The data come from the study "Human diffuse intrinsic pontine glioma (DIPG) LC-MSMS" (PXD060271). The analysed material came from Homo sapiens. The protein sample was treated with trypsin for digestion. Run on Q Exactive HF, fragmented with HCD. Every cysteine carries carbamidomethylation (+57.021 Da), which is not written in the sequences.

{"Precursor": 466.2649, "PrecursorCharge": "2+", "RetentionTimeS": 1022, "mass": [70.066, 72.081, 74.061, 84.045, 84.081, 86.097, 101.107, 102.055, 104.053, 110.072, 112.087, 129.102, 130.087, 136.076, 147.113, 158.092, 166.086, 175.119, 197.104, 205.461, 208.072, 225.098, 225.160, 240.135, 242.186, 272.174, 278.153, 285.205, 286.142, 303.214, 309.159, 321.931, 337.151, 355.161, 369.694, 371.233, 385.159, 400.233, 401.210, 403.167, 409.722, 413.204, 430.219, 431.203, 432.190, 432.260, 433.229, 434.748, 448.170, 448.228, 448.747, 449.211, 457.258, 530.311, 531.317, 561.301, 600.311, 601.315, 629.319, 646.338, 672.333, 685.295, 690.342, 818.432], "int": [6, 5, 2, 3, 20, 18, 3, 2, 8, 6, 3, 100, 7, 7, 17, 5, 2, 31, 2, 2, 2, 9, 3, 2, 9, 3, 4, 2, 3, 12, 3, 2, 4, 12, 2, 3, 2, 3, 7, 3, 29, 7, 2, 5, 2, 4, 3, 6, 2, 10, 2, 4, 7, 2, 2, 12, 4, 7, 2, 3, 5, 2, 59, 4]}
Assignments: 175.119 = y1; 303.214 = y2; 432.260 = y3; 561.301 = y4; 690.342 = y5; 818.432 = y6; 409.722 = y6(2+); 242.186 = b2; 371.233 = b3; 629.319 = b5; 158.092 = y1-NH3; 285.205 = y2-H2O; 672.333 = y5-H2O; 401.210 = y6-NH3(2+); 225.160 = b2-NH3; 601.315 = a5; 457.258 = p-H2O(2+); 84.045 = imm(E-H2O); 84.081 = imm(K-NH3); 86.097 = imm(L/I); 101.107 = imm(K); 102.055 = imm(E); 112.087 = imm(R-NH3)
Sequences that fit:
1. IKEEEKR (prob. 70%)
2. LKEEEKR (prob. 25%)
Mass alone cannot separate the I and L versions.